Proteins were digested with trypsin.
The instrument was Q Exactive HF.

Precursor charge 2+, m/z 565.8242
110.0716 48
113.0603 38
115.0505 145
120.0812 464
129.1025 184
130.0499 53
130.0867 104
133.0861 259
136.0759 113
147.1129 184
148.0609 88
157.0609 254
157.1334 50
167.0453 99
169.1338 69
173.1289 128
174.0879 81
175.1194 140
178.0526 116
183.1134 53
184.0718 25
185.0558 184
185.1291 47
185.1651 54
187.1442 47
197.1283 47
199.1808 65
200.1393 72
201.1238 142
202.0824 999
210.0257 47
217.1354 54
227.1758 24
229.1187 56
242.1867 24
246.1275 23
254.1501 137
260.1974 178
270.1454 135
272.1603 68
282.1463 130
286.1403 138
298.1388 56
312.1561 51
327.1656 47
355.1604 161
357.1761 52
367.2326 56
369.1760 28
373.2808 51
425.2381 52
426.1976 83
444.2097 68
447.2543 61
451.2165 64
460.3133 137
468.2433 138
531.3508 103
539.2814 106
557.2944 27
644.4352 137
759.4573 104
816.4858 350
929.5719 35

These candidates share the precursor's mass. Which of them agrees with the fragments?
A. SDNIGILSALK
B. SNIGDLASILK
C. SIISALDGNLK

The answer is B. b and y ions that find a matching peak: 4 for A, 10 for B and 3 for C.

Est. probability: 99%
Assignments: y1-H2O 129.1025, y1-NH3 130.0867, y1 147.1129, a2 174.0879, b2-H2O 184.0718, b2-NH3 185.0558, b2 202.0824, y2-H2O 242.1867, internal LAS-H2O 254.1501, y2 260.1974, internal LAS 272.1603, internal IGD 286.1403, b3-NH3 298.1388, b4-NH3 355.1604, internal GDLA 357.1761, y3 373.2808, y4 460.3133, y5 531.3508, y6 644.4352, y7 759.4573, y8 816.4858, y9 929.5719